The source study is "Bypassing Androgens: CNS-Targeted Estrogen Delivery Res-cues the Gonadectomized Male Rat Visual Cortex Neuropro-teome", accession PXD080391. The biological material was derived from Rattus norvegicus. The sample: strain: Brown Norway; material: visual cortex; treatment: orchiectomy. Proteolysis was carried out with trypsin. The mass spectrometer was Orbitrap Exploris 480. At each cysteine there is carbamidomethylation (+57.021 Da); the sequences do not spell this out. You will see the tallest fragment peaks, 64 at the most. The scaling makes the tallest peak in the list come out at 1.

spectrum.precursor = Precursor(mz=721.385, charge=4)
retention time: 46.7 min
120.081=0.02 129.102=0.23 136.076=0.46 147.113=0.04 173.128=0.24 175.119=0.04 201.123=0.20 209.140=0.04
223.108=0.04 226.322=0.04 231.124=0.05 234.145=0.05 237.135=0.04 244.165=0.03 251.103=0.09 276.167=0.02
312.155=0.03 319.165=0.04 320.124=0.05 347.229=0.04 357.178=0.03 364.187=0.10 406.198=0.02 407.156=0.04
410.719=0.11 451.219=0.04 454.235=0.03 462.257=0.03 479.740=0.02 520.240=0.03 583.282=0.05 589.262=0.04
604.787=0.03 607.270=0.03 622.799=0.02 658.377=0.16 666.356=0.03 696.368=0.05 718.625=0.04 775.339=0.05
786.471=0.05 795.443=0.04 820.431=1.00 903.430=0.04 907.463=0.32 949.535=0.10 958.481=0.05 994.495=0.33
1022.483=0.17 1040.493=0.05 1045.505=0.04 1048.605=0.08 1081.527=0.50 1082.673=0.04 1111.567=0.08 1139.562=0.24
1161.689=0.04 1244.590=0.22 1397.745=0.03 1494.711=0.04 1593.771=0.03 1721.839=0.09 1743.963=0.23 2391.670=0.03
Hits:
1. CGSKDNIKHVPGGGSVQIVYKPVDLSK (99%)
PTMs: only the fixed ones | Molecular formula: C126H208N36O39S | Monoisotopic mass: 2881.5120 Da | Share of listed intensity explained: 36% | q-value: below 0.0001 | From protein: Microtubule-associated protein (Mapt, F1LST4) | Protein positions: 602-628 | Organism: Rattus norvegicus | Observed mass: 2881.511 Da | Order not fixed by the main ion series: C1-I7, P11-G12, G13-S15, P22-V23
Peak labels: immonium Y = 136.076, b10 = 1139.562, y17 = 1743.963, y1-H2O = 129.102, b9-H2O = 1022.483, y6 = 658.377, y8 = 949.535, b17 = 1721.839, y9 = 1048.605, a10 = 1111.567, y7 = 786.471, y2 = 234.145, b7 = 775.339, b9 = 1040.493, y1 = 147.113, y15^2+ = 795.443, y3 = 347.229, b15 = 1494.711, b8 = 903.430, y10 = 1161.689, b16 = 1593.771, internal-PVD = 312.155, y4 = 462.257